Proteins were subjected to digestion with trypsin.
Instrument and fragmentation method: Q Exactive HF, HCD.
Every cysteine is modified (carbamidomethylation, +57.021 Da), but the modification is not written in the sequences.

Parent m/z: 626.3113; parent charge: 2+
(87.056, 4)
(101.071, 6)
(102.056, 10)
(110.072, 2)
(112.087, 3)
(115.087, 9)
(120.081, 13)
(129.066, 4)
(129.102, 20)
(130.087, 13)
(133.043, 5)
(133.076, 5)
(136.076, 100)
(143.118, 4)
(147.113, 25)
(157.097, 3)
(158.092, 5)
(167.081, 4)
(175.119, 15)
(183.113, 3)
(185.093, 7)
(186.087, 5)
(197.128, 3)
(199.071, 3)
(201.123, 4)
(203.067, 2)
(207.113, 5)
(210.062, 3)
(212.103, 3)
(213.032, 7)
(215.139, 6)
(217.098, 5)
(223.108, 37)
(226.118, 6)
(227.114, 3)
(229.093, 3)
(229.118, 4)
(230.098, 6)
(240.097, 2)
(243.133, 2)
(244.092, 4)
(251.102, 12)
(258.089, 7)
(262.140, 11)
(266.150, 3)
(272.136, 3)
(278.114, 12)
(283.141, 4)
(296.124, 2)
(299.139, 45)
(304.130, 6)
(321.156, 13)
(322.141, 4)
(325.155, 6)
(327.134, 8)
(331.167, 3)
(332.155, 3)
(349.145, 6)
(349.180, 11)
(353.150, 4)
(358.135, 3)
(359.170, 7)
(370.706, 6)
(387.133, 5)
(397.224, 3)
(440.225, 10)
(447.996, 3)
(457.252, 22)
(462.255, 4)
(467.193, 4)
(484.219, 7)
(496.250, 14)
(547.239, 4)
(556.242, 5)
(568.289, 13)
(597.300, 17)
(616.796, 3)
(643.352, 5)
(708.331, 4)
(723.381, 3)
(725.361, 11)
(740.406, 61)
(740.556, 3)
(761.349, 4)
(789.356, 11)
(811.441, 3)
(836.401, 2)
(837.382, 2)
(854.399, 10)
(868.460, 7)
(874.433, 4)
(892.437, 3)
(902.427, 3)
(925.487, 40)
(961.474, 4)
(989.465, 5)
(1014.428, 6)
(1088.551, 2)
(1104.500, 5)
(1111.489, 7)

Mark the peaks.
  175.119 y1 +R
  457.252 y4 +PAN
  643.352 y6 +SV
  740.406 y7 +P
  370.706 y7^2+
  811.441 y8 +A
  868.460 y9 +G
  925.487 y10 +G
  1088.551 y11 +Y
  327.134 b2 +YY
  158.092 y1-NH3
  272.136 y2-NH3
  440.225 y4-NH3
  723.381 y7-NH3
  397.224 y8-H2O^2+
  299.139 a2
  186.087 int(GGA)
  226.118 int(GAP)
  278.114 int(YGG)
  283.141 int(PAN)
  87.056 immonium N
  112.087 immonium R-NH3
  136.076 immonium Y

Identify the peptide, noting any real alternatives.
1. YYGGAPSVPANR	near certain, 99%